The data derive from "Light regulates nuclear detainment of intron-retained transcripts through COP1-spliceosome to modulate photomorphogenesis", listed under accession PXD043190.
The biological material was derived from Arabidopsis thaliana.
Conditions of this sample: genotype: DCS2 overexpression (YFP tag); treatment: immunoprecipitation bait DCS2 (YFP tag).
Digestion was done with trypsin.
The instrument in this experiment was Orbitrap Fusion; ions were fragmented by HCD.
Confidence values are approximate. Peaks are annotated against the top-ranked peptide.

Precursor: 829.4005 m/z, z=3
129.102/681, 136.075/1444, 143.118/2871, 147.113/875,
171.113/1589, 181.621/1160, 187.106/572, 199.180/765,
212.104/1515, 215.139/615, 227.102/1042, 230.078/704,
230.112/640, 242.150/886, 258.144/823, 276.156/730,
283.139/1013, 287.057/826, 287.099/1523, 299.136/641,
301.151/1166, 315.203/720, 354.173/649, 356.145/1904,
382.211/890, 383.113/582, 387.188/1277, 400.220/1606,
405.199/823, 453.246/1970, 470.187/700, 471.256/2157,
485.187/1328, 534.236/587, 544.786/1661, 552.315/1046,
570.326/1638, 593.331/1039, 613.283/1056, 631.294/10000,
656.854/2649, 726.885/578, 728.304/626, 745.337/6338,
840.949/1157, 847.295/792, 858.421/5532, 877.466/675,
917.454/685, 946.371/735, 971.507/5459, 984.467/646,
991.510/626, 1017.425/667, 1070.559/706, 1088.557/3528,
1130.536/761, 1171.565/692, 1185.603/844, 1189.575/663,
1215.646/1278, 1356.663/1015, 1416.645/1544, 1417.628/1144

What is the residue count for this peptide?
Peptide length = 25 residues.

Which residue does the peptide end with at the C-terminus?
Lysine (K).

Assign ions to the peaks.
631.294 = y5, 745.337 = y6, 858.421 = y7, 971.507 = y8, 143.118 = a2, 471.256 = b6, 453.246 = b6-H2O, 356.145 = int(PEE), 570.326 = b7, 400.220 = b5, 171.113 = b2, 287.099 = int(GGGD), 212.104 = int(NP), 485.187 = int(PEEE), 387.188 = y3-H2O, 301.151 = int(AGTA), 613.283 = y5-H2O, 552.315 = b7-H2O, 227.102 = int(PE), 1356.663 = y13, 382.211 = b5-H2O, 242.150 = b3, 147.113 = y1, 1185.603 = y10, 258.144 = y2-H2O, 405.199 = y3, 1130.536 = b12, 276.156 = y2, 230.078 = int(GGD), 470.187 = int(NPEE), 129.102 = y1-H2O, 984.467 = b11-NH3, 230.112 = int(QT), 728.304 = y6-NH3, 534.236 = y4, 187.106 = int(VS)

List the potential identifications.
AVAGTAVSDQTEGGGDVLLNPEEEK, 99%

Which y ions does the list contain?
y1, y2, y3, y4, y5, y6, y7, y8, y10 and y13.

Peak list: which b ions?
b2, b3, b5, b6, b7 and b12.

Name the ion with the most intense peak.
Ion y5 is the peak at m/z 631.294: the last 5 residues (PEEEK), charge 1+.